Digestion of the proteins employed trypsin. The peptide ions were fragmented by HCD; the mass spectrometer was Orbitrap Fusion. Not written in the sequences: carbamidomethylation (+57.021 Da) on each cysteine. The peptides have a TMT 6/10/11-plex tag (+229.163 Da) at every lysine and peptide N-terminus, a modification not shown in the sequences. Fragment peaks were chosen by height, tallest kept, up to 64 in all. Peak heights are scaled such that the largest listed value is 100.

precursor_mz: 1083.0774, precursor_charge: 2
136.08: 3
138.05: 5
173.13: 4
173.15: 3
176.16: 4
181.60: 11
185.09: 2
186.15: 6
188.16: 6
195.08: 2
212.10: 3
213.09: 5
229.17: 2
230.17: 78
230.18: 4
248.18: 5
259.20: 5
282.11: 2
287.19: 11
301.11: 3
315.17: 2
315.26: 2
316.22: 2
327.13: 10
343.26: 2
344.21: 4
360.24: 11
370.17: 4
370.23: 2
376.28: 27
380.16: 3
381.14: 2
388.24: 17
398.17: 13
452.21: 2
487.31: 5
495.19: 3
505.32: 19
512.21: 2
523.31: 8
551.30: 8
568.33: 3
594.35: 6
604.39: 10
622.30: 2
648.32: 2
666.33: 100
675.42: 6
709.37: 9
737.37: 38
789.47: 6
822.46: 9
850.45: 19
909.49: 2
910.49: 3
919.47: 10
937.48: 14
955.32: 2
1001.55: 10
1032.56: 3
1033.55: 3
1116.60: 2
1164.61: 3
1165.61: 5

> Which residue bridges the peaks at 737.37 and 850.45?
Between the peaks lies a gap of 113.08, matching leucine or isoleucine (L/I), for which the residue mass is 113.08.

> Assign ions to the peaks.
y1 376.28; y2 505.32; y3 604.39; y4 675.42; y5 789.47; y7 1001.55; b1 287.19; b2 388.24; b3 551.30; b4 666.33; b5 737.37; b6 850.45; b7 937.48; b9 1164.61; y2-H2O 487.31; b2-H2O 370.23; b4-H2O 648.32; b7-H2O 919.47; b8-H2O 1032.56; a1 259.20; a2 360.24; a3 523.31; a5 709.37; a6 822.46; a7 909.49; int. PD-CO 185.09; int. NP 212.10; int. PD 213.09; int. DNA 301.11; int. SLN 315.17; int. NPD 327.13; int. PDNA 398.17; imm. Y 136.08; whole tag 230.17; a7 M+1 910.49; b8-H2O M+1 1033.55

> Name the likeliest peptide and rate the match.
* GTYDAISLNPDNAVEK [99%]

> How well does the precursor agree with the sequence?
Error -0.7 ppm vs. calculated m/z 1083.0782.